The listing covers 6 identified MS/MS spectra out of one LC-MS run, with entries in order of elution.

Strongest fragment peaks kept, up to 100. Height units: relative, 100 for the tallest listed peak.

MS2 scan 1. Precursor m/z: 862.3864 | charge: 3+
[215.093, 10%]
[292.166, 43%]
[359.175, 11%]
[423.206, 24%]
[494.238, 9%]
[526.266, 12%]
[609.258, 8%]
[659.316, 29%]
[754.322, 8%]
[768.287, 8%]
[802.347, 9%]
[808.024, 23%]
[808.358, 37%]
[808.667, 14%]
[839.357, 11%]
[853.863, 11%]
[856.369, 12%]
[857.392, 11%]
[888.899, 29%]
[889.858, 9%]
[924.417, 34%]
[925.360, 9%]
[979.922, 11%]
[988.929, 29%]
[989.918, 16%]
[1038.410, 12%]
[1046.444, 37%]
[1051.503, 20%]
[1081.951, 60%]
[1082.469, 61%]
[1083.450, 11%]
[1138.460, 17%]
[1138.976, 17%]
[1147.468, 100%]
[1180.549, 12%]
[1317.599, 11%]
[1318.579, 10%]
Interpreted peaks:
1147.47	y22++
1082.47	b10
1081.95	y21++
292.17	b2
808.36	y15-NH3++
1046.44	y20++
924.42	y18++
888.90	y17++
659.32	y12++
988.93	y19++
423.21	b3
808.02	y23+++
1051.50	y10
1138.98	y22-NH3++
1138.46	y22-H2O++
856.37	precursor-H2O+++
526.27	y10++
1180.55	y11
979.92	y19-H2O++
1317.60	y12
494.24	b4
609.26	b5
Rank 1: YKMADEAGSEADHEGTHSTKRGHA 90%
Modifications: none | Calculated mass: 2584.1361 Da | Intensity explained: 80% | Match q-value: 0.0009 | Protein: Fibrinogen alpha chain (FGA, P02671)

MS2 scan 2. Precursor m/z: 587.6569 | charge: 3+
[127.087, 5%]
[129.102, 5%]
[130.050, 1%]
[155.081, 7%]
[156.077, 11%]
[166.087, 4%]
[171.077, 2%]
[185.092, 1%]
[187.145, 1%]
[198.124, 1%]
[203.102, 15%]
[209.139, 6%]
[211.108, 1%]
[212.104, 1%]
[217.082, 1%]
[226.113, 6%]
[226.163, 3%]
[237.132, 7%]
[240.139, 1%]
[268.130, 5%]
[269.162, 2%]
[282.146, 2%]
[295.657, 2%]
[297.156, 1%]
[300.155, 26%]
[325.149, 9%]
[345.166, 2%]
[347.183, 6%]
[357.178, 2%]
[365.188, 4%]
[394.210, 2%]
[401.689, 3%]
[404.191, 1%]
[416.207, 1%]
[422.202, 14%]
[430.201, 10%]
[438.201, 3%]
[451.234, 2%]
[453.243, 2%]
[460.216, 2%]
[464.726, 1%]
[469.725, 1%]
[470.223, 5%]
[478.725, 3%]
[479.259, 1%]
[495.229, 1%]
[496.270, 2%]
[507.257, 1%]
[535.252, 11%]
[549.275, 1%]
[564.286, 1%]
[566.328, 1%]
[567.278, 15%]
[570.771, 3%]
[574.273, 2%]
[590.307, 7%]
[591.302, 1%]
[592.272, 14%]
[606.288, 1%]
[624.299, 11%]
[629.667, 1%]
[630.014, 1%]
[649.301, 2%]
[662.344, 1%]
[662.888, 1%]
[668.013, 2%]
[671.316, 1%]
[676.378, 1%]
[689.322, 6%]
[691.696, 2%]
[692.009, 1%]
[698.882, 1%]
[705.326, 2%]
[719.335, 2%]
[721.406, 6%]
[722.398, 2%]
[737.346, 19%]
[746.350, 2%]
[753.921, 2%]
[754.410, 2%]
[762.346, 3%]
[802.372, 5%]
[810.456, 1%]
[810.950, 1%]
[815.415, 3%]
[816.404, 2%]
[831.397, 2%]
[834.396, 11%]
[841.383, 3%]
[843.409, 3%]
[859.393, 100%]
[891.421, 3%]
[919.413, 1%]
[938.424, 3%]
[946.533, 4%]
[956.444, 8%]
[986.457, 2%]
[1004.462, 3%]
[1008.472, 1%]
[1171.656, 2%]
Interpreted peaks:
156.08	y1
237.13	b2
590.31	b5
721.41	y6
347.18	b3-H2O
209.14	a2
365.19	b3
946.53	y8
815.42	b7
722.40	y6 isotope
816.40	b7 isotope
754.41	y13-NH3++
1171.66	y10
496.27	y4
269.16	y2
295.66	b5++
240.14	y4-NH3++
698.88	y12++
591.30	b5 isotope
479.26	y4-NH3
Rank 1: HVQPQPQPKPQVQLH 90%
Modifications: none | Calculated mass: 1759.9482 Da | Intensity explained: 15% | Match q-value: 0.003 | Protein: Zyxin (ZYX, Q15942)

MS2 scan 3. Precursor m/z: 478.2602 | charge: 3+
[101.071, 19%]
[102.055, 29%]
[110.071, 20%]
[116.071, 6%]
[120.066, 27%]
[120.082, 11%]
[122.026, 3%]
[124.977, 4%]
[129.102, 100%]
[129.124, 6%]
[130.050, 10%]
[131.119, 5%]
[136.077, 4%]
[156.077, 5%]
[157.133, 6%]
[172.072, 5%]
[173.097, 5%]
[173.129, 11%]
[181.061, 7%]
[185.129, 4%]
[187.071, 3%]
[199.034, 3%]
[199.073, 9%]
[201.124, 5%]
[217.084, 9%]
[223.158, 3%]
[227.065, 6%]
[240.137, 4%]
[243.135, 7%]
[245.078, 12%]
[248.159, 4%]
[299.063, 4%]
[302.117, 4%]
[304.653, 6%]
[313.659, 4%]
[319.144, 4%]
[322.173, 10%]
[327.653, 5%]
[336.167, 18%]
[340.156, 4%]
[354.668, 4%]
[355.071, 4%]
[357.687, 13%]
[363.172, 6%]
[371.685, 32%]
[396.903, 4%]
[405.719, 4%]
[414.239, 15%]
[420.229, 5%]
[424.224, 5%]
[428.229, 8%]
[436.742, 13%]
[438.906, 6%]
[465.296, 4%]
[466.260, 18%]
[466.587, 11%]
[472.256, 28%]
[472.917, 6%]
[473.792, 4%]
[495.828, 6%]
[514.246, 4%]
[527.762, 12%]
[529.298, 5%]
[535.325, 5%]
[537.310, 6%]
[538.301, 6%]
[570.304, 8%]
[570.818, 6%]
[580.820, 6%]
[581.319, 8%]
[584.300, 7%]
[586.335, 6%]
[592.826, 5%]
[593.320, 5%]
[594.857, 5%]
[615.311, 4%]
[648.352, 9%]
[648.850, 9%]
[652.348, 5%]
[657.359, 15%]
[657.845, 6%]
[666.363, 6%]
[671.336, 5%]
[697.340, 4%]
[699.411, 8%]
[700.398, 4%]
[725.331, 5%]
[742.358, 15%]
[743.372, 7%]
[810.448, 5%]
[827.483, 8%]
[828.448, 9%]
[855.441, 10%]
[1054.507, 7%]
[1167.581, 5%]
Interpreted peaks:
102.06	a1
472.26	b8++
120.07	y1
657.36	b11++
436.74	b7++
527.76	b9-H2O++
245.08	b2
855.44	b7-NH3
217.08	a2
648.85	b11-NH3++
648.35	b11-H2O++
428.23	b7-NH3++
699.41	y6-H2O
1054.51	b9-H2O
584.30	b10-H2O++
116.07	y2-NH3++
586.34	y10-NH3++
227.07	b2-H2O
538.30	y9++
593.32	b10++
529.30	y9-H2O++
1167.58	b10-H2O
652.35	y11++
594.86	y10++
473.79	y8++
340.16	b3-H2O
700.40	y6-NH3
396.90	y10+++
248.16	y2
615.31	b5
Rank 1: EDLEKTRAELKT 99%
Modifications: none | Calculated mass: 1431.7569 Da | Intensity explained: 32% | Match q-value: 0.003 | Protein: Moesin (MSN, P26038)

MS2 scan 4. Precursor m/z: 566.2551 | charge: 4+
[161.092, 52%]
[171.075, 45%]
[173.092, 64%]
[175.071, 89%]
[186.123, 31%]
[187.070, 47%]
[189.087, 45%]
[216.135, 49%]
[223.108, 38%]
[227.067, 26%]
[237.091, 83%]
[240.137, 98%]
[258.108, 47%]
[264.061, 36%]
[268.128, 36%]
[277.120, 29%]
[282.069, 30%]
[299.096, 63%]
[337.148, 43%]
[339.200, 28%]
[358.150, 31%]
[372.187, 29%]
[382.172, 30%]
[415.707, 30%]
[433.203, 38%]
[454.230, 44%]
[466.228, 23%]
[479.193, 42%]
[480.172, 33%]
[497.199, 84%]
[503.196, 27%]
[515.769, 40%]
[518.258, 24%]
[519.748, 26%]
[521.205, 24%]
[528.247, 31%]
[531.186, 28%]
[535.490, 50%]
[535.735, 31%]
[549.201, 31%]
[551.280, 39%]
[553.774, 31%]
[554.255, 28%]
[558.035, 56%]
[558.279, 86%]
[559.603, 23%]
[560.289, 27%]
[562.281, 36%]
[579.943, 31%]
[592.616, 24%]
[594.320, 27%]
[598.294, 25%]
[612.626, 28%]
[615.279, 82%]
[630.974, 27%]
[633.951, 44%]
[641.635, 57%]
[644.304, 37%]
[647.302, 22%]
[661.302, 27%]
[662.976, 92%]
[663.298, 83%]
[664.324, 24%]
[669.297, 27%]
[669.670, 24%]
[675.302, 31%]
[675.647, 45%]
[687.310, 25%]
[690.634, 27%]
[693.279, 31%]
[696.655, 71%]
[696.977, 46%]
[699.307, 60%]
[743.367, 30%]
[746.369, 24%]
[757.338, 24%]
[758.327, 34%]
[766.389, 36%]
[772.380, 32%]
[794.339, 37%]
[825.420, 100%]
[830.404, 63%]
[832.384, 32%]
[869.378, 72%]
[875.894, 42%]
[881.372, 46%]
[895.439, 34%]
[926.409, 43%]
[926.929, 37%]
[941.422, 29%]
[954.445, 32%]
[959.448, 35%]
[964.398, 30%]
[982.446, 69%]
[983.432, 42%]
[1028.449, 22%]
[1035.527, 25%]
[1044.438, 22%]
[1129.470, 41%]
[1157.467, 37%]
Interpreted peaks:
662.98	y17+++
175.07	b2
237.09	y2
615.28	y5
696.66	y18+++
173.09	y2-CH4SO
830.40	y7
258.11	b3-H2O
696.98	y18+++ isotope
633.95	y16+++
551.28	y5-CH4SO
959.45	y8
895.44	y8-CH4SO
528.25	y4
553.77	y9++
743.37	y6
415.71	y7++
941.42	y8-H2O
372.19	y6++
1044.44	y18++
Rank 1: SSTSYNRGDSTFESKSYKM[Oxidation]A 99%
Modifications: oxidation on M19 | Calculated mass: 2260.9906 Da | Intensity explained: 24% | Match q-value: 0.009 | Protein: Fibrinogen alpha chain (FGA, P02671)

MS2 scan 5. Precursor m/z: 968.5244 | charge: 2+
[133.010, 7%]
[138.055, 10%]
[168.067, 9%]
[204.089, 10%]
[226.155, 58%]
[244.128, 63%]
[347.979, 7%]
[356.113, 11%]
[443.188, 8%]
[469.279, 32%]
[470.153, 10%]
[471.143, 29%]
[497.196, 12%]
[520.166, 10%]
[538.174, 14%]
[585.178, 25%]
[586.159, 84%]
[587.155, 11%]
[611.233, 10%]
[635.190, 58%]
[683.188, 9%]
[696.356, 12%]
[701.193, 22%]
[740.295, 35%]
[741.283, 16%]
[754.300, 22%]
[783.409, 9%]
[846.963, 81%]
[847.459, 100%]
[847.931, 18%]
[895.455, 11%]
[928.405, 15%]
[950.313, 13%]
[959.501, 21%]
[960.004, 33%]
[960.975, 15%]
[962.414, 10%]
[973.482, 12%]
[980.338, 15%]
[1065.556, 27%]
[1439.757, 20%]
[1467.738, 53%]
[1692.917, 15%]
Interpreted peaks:
847.46	b17++ isotope
846.96	b17++
244.13	y2
1467.74	b15
960.00	precursor-NH3++
469.28	y4
1065.56	b11
959.50	precursor-H2O++
1439.76	a15
1692.92	b17
696.36	b7
895.46	b18++
783.41	b8
Rank 1: AQSGPVRSGPKPFSAPKPQ 90%
Modifications: none | Calculated mass: 1935.0326 Da | Intensity explained: 45% | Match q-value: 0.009 | Protein: Adenylyl cyclase-associated protein 1 (CAP1, Q01518)

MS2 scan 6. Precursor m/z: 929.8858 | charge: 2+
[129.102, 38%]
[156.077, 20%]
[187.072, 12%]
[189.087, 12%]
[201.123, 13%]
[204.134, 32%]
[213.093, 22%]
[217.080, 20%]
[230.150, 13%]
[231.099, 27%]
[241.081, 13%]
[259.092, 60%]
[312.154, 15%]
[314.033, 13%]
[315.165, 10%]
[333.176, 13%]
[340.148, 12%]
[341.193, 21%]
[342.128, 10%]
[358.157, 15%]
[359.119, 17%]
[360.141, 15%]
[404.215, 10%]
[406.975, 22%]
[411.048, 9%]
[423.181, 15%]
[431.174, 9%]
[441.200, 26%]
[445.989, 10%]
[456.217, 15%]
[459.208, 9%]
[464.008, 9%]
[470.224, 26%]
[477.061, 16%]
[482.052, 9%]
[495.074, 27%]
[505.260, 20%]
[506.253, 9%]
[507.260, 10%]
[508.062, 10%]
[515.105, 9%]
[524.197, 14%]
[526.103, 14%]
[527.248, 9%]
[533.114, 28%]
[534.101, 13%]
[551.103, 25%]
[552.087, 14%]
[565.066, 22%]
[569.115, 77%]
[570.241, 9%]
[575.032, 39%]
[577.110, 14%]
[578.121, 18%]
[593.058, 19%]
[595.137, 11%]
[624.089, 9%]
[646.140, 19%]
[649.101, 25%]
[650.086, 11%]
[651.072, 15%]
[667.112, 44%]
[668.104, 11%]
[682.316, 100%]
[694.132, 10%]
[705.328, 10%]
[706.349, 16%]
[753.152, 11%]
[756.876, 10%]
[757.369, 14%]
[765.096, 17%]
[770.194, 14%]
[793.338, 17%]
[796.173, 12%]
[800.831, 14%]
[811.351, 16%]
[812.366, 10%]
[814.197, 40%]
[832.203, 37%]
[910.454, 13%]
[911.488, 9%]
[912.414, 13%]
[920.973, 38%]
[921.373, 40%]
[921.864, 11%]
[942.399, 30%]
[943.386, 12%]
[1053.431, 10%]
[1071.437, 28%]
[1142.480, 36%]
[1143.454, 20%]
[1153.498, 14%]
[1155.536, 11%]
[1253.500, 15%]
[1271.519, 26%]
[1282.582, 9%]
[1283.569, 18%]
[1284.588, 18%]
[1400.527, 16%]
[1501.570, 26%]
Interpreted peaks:
682.32	y6
259.09	b2
921.37	precursor-NH3++
1142.48	y10
942.40	y8
1071.44	y9
231.10	a2
1271.52	y11
1501.57	y13
441.20	b4-H2O
470.22	int PEDK
213.09	y2
341.19	y3
156.08	y1
793.34	y7-H2O
1400.53	y12
811.35	y7
456.22	y4
1253.50	y11-H2O
358.16	b3
360.14	int TEE
800.83	y14++
241.08	b2-H2O
340.15	b3-H2O
921.86	precursor-NH3++ isotope
812.37	y7 isotope
1053.43	y9-H2O
342.13	int PED
527.25	int PEDKG
570.24	b5-H2O
459.21	b4
431.17	int TEEA
Rank 1: EEVTEEAEMEPEDKGH 99%
Modifications: none | Calculated mass: 1857.7575 Da | Intensity explained: 37% | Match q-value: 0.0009 | Protein: Tubulin beta-1 chain (TUBB1, Q9H4B7)

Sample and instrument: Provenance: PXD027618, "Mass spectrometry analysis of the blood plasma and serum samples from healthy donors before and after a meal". Sample from Homo sapiens. Healthy donors gave serum before a meal and 3, 5, 7 and 9 h after a meal to follow how microbiota-derived (non-human) peptides in the bloodstream change over time after food intake. Serum peptidomes were searched against a combined human and human-microbiota protein database. The experiment did not involve protease digestion of the sample. The peptides were measured on Q Exactive HF.